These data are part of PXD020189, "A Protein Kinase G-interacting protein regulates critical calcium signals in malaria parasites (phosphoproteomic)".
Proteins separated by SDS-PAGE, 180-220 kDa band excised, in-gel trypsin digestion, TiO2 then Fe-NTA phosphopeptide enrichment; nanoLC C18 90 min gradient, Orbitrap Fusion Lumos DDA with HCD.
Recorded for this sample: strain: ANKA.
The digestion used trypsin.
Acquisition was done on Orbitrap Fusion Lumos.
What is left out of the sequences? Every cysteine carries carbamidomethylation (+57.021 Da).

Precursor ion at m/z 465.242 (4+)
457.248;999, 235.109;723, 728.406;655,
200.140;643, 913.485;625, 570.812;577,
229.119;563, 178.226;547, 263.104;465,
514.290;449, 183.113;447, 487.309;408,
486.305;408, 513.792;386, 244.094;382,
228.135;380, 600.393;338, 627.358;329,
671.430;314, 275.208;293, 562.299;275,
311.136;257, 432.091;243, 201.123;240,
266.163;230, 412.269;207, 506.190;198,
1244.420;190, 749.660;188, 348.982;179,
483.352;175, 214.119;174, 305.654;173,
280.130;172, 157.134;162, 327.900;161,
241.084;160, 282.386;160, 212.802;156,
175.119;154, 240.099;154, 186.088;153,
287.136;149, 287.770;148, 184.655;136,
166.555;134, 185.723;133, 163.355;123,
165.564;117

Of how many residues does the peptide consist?
16 residues.

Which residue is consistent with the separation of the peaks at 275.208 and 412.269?
The distance between the peaks is 137.061, which fits the residue mass of histidine (H), 137.059.

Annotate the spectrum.
275.208 = y2 +KK | 412.269 = y3 +H | 627.358 = y5 +SQ | 728.406 = y6 +T | 913.485 = y8 +GQ | 457.248 = y8(2+) | 513.792 = y9(2+) +L | 570.812 = y10(2+) +N | 229.119 = b2 +ID | 562.299 = y10-NH3(2+) | 201.123 = a2 | 287.136 = GQT internal | 506.190 = DFDQ internal | 514.290 = y9(2+) M+1

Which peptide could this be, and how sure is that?
* IDFDQVNLGQTSQHKK (prob. 99%)

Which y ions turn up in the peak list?
y2, y3, y5, y6, y8, y9 and y10.

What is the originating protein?
DNA replication licensing factor MCM4 (PBANKA_1415600, A0A509AQA8), residues 860 to 875.

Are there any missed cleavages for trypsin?
Missed cleavage count: 1; located after K15.